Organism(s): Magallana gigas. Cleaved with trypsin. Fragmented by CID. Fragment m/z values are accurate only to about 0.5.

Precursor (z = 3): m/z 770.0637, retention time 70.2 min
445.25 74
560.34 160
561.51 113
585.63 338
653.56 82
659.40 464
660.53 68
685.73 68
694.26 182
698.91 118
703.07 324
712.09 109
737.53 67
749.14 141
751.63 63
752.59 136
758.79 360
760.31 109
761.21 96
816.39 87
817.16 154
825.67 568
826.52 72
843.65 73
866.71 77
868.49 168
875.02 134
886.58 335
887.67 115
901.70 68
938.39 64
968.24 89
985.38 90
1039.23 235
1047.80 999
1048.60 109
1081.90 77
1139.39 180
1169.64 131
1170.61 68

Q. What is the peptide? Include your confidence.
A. TIFDKWM[Oxidation]SNPSVNLVDANLK
Confidence in the match: near certain, 98%

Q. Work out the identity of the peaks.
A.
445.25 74 y4
560.34 160 y5
561.51 113 n/a
585.63 338 y11^2+
653.56 82 b11-H2O^2+
659.40 464 y6
660.53 68 y6 isotope
685.73 68 y13^2+
694.26 182 n/a
698.91 118 y18^3+
703.07 324 b12-H2O^2+
712.09 109 b12^2+
737.53 67 n/a
749.14 141 n/a
751.63 63 n/a
752.59 136 n/a
758.79 360 n/a
760.31 109 b13-NH3^2+ or b13-H2O^2+
761.21 96 n/a
816.39 87 b14-H2O^2+
817.16 154 n/a
825.67 568 b14^2+
826.52 72 n/a
843.65 73 y15-H2O^2+
866.71 77 n/a
868.49 168 y8-H2O
875.02 134 b15^2+
886.58 335 y8
887.67 115 y8 isotope
901.70 68 n/a
938.39 64 b7
968.24 89 b17^2+
985.38 90 y9
1039.23 235 n/a
1047.80 999 y18^2+
1048.60 109 n/a
1081.90 77 b19^2+
1139.39 180 b9
1169.64 131 y11
1170.61 68 y11 isotope

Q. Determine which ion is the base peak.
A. Ion y18^2+ is the peak at m/z 1047.80: the last 18 residues (FDKWMSNPSVNLVDANLK), charge 2+.

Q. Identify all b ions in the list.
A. b7, b9, b12, b14, b15, b17 and b19.